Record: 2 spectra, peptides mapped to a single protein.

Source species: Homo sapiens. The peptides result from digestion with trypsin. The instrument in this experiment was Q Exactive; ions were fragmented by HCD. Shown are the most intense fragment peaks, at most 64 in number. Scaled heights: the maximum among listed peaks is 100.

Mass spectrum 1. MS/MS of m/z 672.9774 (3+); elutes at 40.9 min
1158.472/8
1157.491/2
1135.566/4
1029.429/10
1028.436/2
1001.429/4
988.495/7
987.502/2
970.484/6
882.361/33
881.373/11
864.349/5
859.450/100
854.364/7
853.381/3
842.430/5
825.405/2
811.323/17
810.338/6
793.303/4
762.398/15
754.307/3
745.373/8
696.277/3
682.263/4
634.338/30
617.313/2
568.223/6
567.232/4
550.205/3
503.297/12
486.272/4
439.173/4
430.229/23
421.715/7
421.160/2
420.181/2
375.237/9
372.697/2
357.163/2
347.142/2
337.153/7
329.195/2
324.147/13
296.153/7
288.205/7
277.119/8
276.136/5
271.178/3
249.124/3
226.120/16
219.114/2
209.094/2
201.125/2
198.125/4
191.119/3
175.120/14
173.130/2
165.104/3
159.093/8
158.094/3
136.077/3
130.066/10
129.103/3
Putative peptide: HWN(deam)EWGAFQ(deam)PQMQSLR
Probability: 0.98
Peak identities: 859.450 = y7, 882.361 = b7, 634.338 = y5, 430.229 = y7 2+, 811.323 = b6, 226.120 = int(PQ), 762.398 = y6, 175.120 = y1, 324.147 = b2, 503.297 = y4, 1029.429 = b8, 375.237 = y3, 159.093 = imm(W), 745.373 = y6-NH3, 277.119 = int(FQ(deam)), 1158.472 = b9, 421.715 = y7-NH3 2+, 854.364 = a7, 988.495 = y8, 288.205 = y2, 296.153 = a2, 970.484 = y8-H2O, 568.223 = b4, 842.430 = y7-NH3, 276.136 = int(GAF), 864.349 = b7-H2O, 439.173 = b3, 486.272 = y4-NH3, 198.125 = int(PQ-CO), 1135.566 = y9, 1001.429 = a8, 191.119 = int(AF-CO), 249.124 = int(FQ(deam)-CO), 158.094 = y1-NH3, 550.205 = b4-H2O, 754.307 = b5, 271.178 = y2-NH3, 201.125 = int(SL), 219.114 = int(AF), 173.130 = int(SL-CO), 357.163 = int(PQM), 372.697 = y6-H2O 2+, 617.313 = y5-NH3, 347.142 = int(MQS)

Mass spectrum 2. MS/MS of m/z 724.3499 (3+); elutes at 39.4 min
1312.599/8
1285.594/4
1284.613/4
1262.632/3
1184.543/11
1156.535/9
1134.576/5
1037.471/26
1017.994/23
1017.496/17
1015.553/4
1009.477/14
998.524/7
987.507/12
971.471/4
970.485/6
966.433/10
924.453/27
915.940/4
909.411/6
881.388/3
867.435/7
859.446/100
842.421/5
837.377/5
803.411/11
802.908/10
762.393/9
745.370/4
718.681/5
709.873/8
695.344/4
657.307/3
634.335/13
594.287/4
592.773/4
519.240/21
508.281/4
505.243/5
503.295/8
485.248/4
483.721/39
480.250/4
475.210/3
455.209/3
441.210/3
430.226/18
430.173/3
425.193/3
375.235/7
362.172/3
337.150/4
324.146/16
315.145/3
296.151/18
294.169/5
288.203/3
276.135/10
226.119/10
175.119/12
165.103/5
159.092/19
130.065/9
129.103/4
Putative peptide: RHWNEWGAFQPQMQSLR
Probability: 0.99
Peak identities: 859.446 = y7, 483.721 = b7 2+, 1037.471 = b8, 519.240 = b8 2+, 159.092 = imm(W), 296.151 = int(HW-CO), 430.226 = y7 2+, 324.146 = int(HW), 1009.477 = a8, 634.335 = y5, 175.119 = y1, 987.507 = y8, 1184.543 = b9, 276.135 = int(FQ), 966.433 = b7, 226.119 = int(QP), 762.393 = y6, 1312.599 = b10, 503.295 = y4, 375.235 = y3, 909.411 = b6, 970.485 = y8-NH3, 1134.576 = y9, 842.421 = y7-NH3, 718.681 = prec-NH3 3+, 294.169 = b2, 592.773 = b9 2+, 745.370 = y6-NH3, 480.250 = b3, 594.287 = b4, 485.248 = y8-H2O 2+, 362.172 = b5 2+, 288.203 = y2, 455.209 = b6 2+, 430.173 = int(WNE), 1262.632 = y11, 315.145 = int(WGA), 475.210 = b7-NH3 2+

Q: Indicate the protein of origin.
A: Beta-crystallin B1 (CRYBB1, P53674).

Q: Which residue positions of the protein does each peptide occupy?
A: RHWNEWGAFQPQMQSLR (214-230), HWNEWGAFQPQMQSLR (215-230).

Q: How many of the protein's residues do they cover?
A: 7% of the sequence (17 out of 252 residues).